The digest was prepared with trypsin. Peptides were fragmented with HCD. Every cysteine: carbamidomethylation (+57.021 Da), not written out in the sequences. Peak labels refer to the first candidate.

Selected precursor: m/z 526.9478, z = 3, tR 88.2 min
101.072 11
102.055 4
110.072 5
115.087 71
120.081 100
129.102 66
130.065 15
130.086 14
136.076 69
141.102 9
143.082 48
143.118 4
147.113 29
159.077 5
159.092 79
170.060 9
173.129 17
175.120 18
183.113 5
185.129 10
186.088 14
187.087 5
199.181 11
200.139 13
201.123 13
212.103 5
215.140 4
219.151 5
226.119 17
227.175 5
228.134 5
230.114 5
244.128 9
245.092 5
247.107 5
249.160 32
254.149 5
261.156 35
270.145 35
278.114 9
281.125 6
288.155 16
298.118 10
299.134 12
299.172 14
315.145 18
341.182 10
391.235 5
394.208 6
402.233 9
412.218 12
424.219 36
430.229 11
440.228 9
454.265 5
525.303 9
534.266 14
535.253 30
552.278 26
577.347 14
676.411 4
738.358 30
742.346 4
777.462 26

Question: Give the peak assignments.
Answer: 101.072 = Imm-Q, 115.087 = a2, 129.102 = y1-H2O, 130.086 = y1-NH3, 136.076 = Imm-Y, 143.082 = b2, 147.113 = y1, 159.077 = internal AS, 159.092 = Imm-W, 173.129 = internal SL-CO, 183.113 = internal SL-H2O, 185.129 = internal LA, 186.088 = internal AN, 199.181 = internal LL-CO, 200.139 = internal NL-CO, 201.123 = internal SL, 212.103 = b3-H2O, 227.175 = internal LL, 228.134 = internal NL, 230.114 = b3, 244.128 = y2-NH3, 261.156 = y2, 270.145 = internal SSL-H2O, 278.114 = internal YN, 288.155 = internal SSL, 299.134 = b4-H2O, 299.172 = internal LAN, 315.145 = internal WQ, 402.233 = a5, 412.218 = b5-H2O, 424.219 = y3, 430.229 = b5, 525.303 = b6-H2O, 534.266 = y4-H2O, 535.253 = y4-NH3, 552.278 = y4, 738.358 = y5

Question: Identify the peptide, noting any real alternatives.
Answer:
  AASSLLANLWQYNK | 99%

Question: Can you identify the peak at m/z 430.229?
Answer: Ion b5 is the peak at m/z 430.229: the first 5 residues (AASSL), charge 1+.

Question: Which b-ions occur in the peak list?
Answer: b2, b3 and b5.

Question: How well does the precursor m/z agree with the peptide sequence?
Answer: The m/z should be 526.9473 in theory, so the error is +0.9 ppm.

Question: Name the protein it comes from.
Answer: Plakophilin-3 (PKP3, Q9Y446), residues 766 to 779.